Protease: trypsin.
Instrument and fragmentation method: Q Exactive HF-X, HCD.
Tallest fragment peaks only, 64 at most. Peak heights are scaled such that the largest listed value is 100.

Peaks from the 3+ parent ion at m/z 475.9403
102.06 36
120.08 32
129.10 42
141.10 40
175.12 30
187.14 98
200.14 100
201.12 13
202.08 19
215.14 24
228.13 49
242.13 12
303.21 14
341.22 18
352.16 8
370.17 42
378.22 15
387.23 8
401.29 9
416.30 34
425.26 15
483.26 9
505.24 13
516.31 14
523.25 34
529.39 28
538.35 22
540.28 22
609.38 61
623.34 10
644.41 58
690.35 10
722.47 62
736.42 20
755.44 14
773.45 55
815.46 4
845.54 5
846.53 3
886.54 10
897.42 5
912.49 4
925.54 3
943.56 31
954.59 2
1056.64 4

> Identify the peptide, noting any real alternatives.
PASNLGLEDIIRK [firm]

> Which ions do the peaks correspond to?
200.14: y3-NH3^2 | 644.41: y5 | 773.45: y6 | 228.13: a3 | 370.17: b4 | 129.10: y1-H2O | 141.10: a2 | 102.06: immonium E | 416.30: y3 | 523.25: b6-NH3 | 943.56: y8 | 529.39: y4 | 540.28: b6 | 202.08: internal SN | 378.22: y6-H2O^2 | 755.44: y6-H2O | 303.21: y2 | 886.54: y7 | 483.26: b5 | 352.16: b4-H2O | 387.23: y6^2 | 1056.64: y9 | 925.54: y8-H2O

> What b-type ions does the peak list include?
b4, b5 and b6.

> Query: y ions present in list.
y2, y3, y4, y5, y6, y7, y8 and y9.

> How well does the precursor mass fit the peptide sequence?
That is an error of +0.2 ppm, since the calculated m/z is 475.9402.

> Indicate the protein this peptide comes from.
Nuclear receptor corepressor 1 (Ncor1, Q60974), residues 2271 to 2283.